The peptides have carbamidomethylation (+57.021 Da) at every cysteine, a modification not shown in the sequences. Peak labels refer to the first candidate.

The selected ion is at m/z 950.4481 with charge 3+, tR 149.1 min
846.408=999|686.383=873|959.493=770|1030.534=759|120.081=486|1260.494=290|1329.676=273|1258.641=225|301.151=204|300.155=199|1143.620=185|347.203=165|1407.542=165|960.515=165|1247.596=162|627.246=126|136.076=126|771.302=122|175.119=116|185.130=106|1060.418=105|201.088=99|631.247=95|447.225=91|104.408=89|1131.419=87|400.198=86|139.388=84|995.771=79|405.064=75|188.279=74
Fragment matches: immonium F at 120.081; immonium Y at 136.076; y1 at 175.119; LA internal at 185.130; AE internal at 201.088; LAD internal at 300.155; b3 at 301.151; y3 at 347.203; FLAD internal at 447.225; b5 at 627.246; y6 at 686.383; b7 at 771.302; y7 at 846.408; y8 at 959.493; y9 at 1030.534; b10 at 1060.418; y10 at 1143.620; y11 at 1258.641; b12 at 1260.494; y12 at 1329.676; b13 at 1407.542
Candidate peptides:
- NSVYM(diox)GSAAM(ox)AEFLADIALCPLEATR (high, 85%)
Theoretical neutral mass: 2848.3082 Da | Explained intensity: 87% | Bonds covered: 15 of 25 | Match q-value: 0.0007

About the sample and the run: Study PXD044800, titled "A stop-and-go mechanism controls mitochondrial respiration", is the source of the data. The biological source of the sample is Saccharomyces cerevisiae. Sample conditions: material: mitochondria. The enzyme used for digestion was trypsin. The instrument used was Orbitrap Exploris 480.